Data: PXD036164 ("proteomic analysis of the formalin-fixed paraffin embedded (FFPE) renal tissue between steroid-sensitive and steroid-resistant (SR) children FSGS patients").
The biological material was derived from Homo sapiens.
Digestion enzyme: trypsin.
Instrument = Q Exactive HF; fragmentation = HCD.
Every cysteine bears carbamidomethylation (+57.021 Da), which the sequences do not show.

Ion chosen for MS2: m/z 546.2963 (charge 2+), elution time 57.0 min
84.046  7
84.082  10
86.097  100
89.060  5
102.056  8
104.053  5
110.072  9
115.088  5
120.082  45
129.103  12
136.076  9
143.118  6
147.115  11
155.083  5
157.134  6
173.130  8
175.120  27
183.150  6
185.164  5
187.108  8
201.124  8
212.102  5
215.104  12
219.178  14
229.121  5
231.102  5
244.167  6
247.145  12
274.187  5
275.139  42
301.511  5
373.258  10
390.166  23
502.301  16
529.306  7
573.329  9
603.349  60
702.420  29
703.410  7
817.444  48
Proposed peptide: [Formyl]-FVDVTEVVR
Probability: 75%
Competing matches: -
Assigned peaks: 84.046 imm. E-H2O | 102.056 imm. E | 120.082 imm. F | 173.130 internal VT-CO | 175.120 y1 | 187.108 internal VD-CO | 201.124 internal VT | 215.104 internal VD | 229.121 internal EV | 247.145 a2 | 274.187 y2 | 275.139 b2 | 373.258 y3 | 390.166 b3 | 502.301 y4 | 603.349 y5 | 702.420 y6 | 817.444 y7